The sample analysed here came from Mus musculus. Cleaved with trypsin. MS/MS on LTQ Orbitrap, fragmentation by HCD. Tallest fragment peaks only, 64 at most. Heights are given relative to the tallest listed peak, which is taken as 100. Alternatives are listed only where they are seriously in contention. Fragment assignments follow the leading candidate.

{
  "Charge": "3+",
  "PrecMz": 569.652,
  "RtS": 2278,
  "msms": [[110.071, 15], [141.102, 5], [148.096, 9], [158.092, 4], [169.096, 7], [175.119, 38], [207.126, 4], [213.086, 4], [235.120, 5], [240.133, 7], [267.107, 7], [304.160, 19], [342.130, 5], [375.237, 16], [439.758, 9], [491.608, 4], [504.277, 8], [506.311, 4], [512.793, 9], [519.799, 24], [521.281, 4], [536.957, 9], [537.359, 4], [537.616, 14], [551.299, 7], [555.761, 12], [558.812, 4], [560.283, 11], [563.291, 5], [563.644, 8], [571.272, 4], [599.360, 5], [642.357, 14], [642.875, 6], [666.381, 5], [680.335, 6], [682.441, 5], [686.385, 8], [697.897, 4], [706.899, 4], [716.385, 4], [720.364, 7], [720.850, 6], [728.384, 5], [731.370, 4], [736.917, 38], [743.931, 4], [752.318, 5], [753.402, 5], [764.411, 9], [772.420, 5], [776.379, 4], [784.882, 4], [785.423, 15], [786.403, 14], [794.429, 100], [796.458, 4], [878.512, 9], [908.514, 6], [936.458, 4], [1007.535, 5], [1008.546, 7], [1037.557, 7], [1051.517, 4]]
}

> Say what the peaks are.
158.092 (y1-NH3), 175.119 (y1), 207.126 (a2), 235.120 (b2), 491.608 (y12+++), 521.281 (b9++), 563.644 (precursor-H2O+++), 599.360 (y9++), 642.875 (y10++), 666.381 (y5), 686.385 (y11++), 736.917 (y12++), 785.423 (y13-H2O++), 794.429 (y13++), 908.514 (y7), 1037.557 (y8)

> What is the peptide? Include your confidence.
[Dimethyl:2H(4)]-SDTSSK[Dimethyl:2H(4)]EIEEAMK[Dimethyl:2H(4)]R, 90%